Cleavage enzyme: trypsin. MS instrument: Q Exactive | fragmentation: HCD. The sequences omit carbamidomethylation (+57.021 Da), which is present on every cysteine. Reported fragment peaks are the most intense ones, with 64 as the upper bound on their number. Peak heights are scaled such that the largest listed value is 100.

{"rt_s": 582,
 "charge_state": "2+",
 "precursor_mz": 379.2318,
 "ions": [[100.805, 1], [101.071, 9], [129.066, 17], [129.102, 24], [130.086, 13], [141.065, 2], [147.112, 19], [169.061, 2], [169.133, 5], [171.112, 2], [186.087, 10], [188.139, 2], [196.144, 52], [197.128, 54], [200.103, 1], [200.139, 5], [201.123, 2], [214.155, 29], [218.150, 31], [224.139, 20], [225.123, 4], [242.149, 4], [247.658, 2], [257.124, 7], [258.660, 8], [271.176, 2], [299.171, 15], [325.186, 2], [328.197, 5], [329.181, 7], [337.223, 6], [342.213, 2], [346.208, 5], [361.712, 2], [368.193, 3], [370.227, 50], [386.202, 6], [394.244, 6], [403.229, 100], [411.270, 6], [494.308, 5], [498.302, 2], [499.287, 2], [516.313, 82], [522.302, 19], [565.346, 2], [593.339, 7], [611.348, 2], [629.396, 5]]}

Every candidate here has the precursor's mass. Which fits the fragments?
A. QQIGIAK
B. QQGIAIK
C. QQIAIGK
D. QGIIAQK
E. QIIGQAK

E.

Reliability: 0.99
Peak labels:
mz,ion
147.11,y1 +K
218.15,y2 +A
346.21,y3 +Q
403.23,y4 +G
516.31,y5 +I
258.66,y5^2
629.40,y6 +I
242.15,b2 +QI
611.35,b6
129.10,y1-H2O
130.09,y1-NH3
200.14,y2-H2O
201.12,y2-NH3
328.20,y3-H2O
329.18,y3-NH3
386.20,y4-NH3
499.29,y5-NH3
224.14,b2-H2O
225.12,b2-NH3
337.22,b3-H2O
394.24,b4-H2O
522.30,b5-H2O
593.34,b6-H2O
101.07,a1
214.16,a2
370.23,precursor-H2O^2
171.11,internal IG
186.09,internal GQ
200.10,internal QA
257.12,internal GQA
299.17,internal IGQ